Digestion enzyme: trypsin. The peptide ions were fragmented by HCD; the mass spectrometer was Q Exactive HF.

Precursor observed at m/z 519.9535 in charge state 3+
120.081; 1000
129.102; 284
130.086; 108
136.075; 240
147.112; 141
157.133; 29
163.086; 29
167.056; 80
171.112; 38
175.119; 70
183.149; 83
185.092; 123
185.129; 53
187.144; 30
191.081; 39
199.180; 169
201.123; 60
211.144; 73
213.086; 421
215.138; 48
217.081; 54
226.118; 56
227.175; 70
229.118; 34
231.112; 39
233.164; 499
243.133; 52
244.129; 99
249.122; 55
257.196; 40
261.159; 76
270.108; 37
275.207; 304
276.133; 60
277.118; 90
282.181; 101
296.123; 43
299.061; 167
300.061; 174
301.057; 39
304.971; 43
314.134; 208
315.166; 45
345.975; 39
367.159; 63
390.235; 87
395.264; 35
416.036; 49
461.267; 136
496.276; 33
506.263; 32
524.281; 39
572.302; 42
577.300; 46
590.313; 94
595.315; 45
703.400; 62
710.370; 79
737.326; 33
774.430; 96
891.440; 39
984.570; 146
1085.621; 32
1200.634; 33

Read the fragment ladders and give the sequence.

The uncharged mass of the precursor at m/z 519.9535 (3+) is 1556.839 Da.

The y series is read from the C-terminus and starts from water plus a proton (19.018):
y1 147.112: +128.094 = K
y2 275.207: +128.095 = K
y3 390.235: +115.028 = possibly D
y4 461.267: +71.032 = A
y5 590.313: +129.046 = E
y6 703.400: +113.087 = L/I
y7 774.430: +71.030 = A
y9 984.570: +210.140 = a gap, perhaps L/I + P
y10 1085.621: +101.051 = T
y11 1200.634: +115.013 = D
From the end of the y ladder to the whole peptide (MH+): 357.21 = a gap of unknown composition

Partial sequence: <gap 357.21>DT<gap 210.140>ALEA<gap 115.028>KK. L is written for L/I.

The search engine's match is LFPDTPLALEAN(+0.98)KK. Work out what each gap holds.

357.21 Da is LFP, whose residues add up to 357.205.
210.140 Da is PL, whose residues add up to 210.137.
115.028 Da is N(+0.98), whose residues add up to 115.027.
Total: 1556.845 Da calculated, 1556.839 Da from the precursor.

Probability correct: 99%
Ion assignments:
mz,ion
120.08,imm(F)
233.16,a2
213.09,int. PD
275.21,y2
129.10,y1-H2O
314.13,int. PDT
984.57,y9
147.11,y1
461.27,y4
185.09,int. PD-CO
130.09,y1-NH3
282.18,int. PLA
244.13,int. N(+0.98)K
774.43,y7
590.31,y5
390.24,y3
183.15,int. PL-CO
261.16,b2
211.14,int. PL
703.40,y6
217.08,int. DT
185.13,int. LA
243.13,int. LE
215.14,int. LE-CO
315.17,int. AN(+0.98)K
296.12,int. PDT-H2O
572.30,y5-H2O
257.20,y2-H2O
395.26,int. PLAL
1200.63,y11
1085.62,y10
157.13,int. LA-CO